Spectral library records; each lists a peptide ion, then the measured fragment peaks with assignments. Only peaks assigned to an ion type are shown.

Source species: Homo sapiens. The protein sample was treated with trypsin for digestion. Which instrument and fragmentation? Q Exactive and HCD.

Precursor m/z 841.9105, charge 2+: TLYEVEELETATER
[136.075, 46] "imm. Y",
[175.118, 12] "y1",
[187.144, 60] "a2",
[201.122, 3] "internal-EV-CO",
[215.138, 54] "b2",
[229.117, 3] "internal-EV",
[265.117, 14] "internal-YE-CO",
[293.112, 48] "internal-YE",
[304.160, 3] "y2",
[358.161, 4] "internal-EVE",
[378.201, 19] "b3",
[392.179, 17] "internal-YEV",
[405.209, 12] "y3",
[476.248, 12] "y4",
[479.247, 9] "a4",
[489.230, 8] "b4-H2O",
[507.242, 19] "b4",
[577.292, 26] "y5",
[588.300, 3] "b5-H2O",
[606.309, 6] "b5",
[706.332, 42] "y6",
[819.418, 39] "y7",
[930.447, 5] "y8-H2O",
[948.459, 47] "y8",
[1059.496, 10] "y9-H2O",
[1077.501, 100] "y9",
[1158.559, 3] "y10-H2O",
[1176.568, 66] "y10",
[1287.607, 8] "y11-H2O",
[1305.612, 38] "y11",
[1468.676, 33] "y12"
Assignment confidence: 0.99

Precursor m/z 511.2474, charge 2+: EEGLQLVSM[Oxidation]
[72.081, 17] "imm. V",
[84.045, 4] "imm. E-H2O",
[86.097, 33] "imm. L/I",
[101.071, 6] "imm. Q",
[102.055, 3] "a1",
[143.118, 6] "internal-GL-CO",
[166.053, 53] "y1",
[171.113, 4] "internal-GL",
[189.087, 22] "y2-CH4SO",
[231.097, 5] "a2",
[235.074, 12] "y2-H2O",
[241.082, 8] "b2-H2O",
[242.150, 7] "internal-LQ",
[253.085, 100] "y2",
[259.092, 4] "b2",
[298.104, 4] "b3-H2O",
[299.171, 10] "internal-GLQ",
[316.113, 6] "b3",
[334.143, 3] "y3-H2O",
[341.219, 3] "internal-QLV",
[352.153, 7] "y3",
[411.186, 10] "b4-H2O",
[412.254, 4] "internal-GLQL",
[428.212, 6] "internal-EGLQ",
[465.240, 3] "y4",
[539.245, 8] "b5-H2O",
[557.256, 5] "b5",
[652.330, 6] "b6-H2O",
[670.340, 4] "b6"
Assignment confidence: 0.99